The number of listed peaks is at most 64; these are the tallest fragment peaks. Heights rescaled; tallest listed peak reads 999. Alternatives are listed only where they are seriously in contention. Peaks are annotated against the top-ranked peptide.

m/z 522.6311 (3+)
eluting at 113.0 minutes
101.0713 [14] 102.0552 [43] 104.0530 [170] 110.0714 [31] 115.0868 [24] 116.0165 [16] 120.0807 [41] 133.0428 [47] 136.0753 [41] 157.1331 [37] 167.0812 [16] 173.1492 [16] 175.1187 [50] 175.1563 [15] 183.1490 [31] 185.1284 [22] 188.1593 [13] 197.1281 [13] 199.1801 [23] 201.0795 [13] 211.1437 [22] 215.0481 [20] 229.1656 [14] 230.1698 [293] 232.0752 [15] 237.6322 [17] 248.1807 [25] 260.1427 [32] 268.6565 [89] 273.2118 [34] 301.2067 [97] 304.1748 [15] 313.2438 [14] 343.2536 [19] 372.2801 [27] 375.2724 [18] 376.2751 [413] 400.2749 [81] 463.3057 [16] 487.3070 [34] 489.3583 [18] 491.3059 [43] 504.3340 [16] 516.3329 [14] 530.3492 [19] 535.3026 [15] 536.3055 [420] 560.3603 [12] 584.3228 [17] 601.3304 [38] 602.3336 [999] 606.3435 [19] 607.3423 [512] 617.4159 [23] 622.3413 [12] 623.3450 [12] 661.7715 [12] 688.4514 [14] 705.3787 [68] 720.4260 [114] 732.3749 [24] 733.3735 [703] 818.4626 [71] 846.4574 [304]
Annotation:
376.2751 → y1
536.3055 → y2
268.6565 → y2++
607.3423 → y3
304.1748 → y3++
720.4260 → y4
301.2067 → b1
400.2749 → b2
487.3070 → b3
602.3336 → b4
733.3735 → b5
846.4574 → b6
260.1427 → y2-NH3++
584.3228 → b4-H2O
273.2118 → a1
372.2801 → a2
705.3787 → a5
818.4626 → a6
157.1331 → int IA-CO
185.1284 → int IA
232.0752 → int AC(+57.02)
104.0530 → imm(M)
133.0428 → imm(C(cam))
230.1698 → intact tag
Assignment: (+229.16)-AVSDMLIAC(+57.02)K(+229.16)
Reliability: 99%
Mods: a TMT 6/10/11-plex tag on the N-terminus, carbamidomethylation on C9 and a TMT 6/10/11-plex tag on K10
Elemental formula: C62[13C]8H122N14[15N]2O19S2
Theoretical neutral mass: 1564.8723 Da
Precursor error: -0.5 ppm
Share of listed intensity explained: 84%
From protein: Talin-2 (Tln2, Q71LX4)
Species: Mus musculus

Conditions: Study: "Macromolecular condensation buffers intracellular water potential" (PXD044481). The sample was prepared from Mus musculus. Sample conditions: material: primary lung fibroblasts; tmt channels: control, hypoosmotic, hyperosmotic, low temperature, high temperature (duplicates) mixed in one run. Peptides were produced with trypsin as the protease. The measurements used Q Exactive as the mass spectrometer and HCD for fragmentation.